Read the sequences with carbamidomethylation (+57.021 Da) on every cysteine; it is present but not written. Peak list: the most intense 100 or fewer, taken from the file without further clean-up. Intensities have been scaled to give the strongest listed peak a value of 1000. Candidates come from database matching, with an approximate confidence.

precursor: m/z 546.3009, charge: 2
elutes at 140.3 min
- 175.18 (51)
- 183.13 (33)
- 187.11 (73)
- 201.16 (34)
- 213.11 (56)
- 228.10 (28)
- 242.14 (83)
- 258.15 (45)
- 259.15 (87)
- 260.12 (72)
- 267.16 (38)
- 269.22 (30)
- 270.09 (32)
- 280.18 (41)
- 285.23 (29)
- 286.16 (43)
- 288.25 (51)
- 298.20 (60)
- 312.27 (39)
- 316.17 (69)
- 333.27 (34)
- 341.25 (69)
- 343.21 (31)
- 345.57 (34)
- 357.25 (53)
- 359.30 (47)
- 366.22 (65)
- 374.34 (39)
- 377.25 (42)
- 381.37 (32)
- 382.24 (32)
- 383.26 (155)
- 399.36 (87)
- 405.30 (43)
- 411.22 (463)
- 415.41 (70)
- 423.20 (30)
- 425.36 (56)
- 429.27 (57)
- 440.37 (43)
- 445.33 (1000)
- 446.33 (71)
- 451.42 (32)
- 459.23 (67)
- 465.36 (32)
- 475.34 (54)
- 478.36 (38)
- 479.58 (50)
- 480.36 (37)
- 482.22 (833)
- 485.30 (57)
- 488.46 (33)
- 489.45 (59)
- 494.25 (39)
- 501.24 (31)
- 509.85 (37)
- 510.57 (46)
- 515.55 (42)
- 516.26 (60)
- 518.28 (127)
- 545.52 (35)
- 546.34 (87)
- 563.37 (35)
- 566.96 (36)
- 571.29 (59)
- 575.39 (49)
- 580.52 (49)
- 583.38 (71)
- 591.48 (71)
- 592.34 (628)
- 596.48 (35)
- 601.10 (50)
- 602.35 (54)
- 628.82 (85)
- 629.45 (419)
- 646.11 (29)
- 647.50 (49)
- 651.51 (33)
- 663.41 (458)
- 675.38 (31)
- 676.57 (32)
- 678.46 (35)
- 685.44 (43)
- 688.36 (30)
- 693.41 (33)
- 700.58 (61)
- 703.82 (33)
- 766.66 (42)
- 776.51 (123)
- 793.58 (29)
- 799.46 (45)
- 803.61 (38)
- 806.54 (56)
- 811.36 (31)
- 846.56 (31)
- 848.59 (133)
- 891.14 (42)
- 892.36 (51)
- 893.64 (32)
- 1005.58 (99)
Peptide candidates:
  EWLAFAVQK (confidence 0.99)
Molecular formula: C53H78N12O13
Calculated mass: 1090.5811 Da
Error: +5.6 ppm
Intensity explained: 46%
Bond coverage: 5 of 8
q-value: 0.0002
Precursor neutral mass: 1090.587 Da
Interpreted peaks: 374.34 (y3); 445.33 (y4); 592.34 (y5); 663.41 (y6); 776.51 (y7); 316.17 (b2); 429.27 (b3); 258.15 (y2-NH3); 357.25 (y3-NH3); 575.39 (y5-NH3); 298.20 (b2-H2O); 411.22 (b3-H2O); 799.46 (b7-H2O); 482.22 (y8++ or b4-H2O); 446.33 (y4 iso1)

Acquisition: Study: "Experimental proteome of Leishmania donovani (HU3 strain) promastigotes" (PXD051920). Source organism: Leishmania donovani. Recorded for this sample: strain: HU3; material: promastigote cells; time: mid-logarithmic growth phase; medium: RPMI with 10% fetal bovine serum and hemin. Enzymatic digestion was performed using trypsin. Source instrument: LTQ Orbitrap Velos. Fragment masses are of low resolution, good to about 0.5 m/z.